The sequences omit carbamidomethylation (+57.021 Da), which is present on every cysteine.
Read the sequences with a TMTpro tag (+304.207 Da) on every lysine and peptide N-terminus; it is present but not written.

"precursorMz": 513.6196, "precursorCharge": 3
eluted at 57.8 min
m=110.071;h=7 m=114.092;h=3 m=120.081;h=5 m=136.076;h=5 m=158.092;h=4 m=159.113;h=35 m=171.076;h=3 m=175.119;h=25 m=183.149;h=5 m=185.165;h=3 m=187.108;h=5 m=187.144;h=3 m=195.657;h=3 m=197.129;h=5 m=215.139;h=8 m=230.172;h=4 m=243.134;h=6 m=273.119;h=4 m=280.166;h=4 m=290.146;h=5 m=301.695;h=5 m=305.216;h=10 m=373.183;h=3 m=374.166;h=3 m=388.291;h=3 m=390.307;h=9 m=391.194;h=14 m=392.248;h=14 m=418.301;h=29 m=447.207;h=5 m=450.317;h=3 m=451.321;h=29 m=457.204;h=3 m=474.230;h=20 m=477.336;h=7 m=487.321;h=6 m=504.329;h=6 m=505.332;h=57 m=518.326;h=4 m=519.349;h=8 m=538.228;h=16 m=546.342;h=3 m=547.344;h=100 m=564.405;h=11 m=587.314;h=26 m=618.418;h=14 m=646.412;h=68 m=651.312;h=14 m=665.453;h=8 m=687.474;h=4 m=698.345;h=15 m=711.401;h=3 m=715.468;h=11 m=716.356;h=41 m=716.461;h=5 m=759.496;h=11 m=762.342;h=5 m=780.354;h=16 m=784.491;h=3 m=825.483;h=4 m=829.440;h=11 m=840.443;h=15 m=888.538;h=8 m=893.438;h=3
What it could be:
1) IEVIEIM[Oxidation]TDR, probability 0.99
Modified residues: oxidation on M7; Molecular formula: C60[13C]7H116N14[15N]2O22S; Mass error: +1.5 ppm; Matched intensity: 61%; Bonds covered: 9 of 9
Peak labels: 175.119 = y1, 290.146 = y2, 391.194 = y3, 538.228 = y4, 651.312 = y5, 780.354 = y6, 893.438 = y7, 418.301 = b1, 547.344 = b2, 646.412 = b3, 759.496 = b4, 888.538 = b5, 158.092 = y1-NH3, 273.119 = y2-NH3, 373.183 = y3-H2O, 374.166 = y3-NH3, 474.230 = y4-CH4SO, 587.314 = y5-CH4SO, 716.356 = y6-CH4SO, 762.342 = y6-H2O, 829.440 = y7-CH4SO, 390.307 = a1, 519.349 = a2, 618.418 = a3, 215.139 = int IE-CO, 243.134 = int IE, 305.216 = cleaved tag

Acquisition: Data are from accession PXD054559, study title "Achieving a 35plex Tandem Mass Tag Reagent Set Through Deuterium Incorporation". The sample derives from Homo sapiens. Sample conditions: material: cells. The protease used was trypsin. The method of fragmentation was HCD.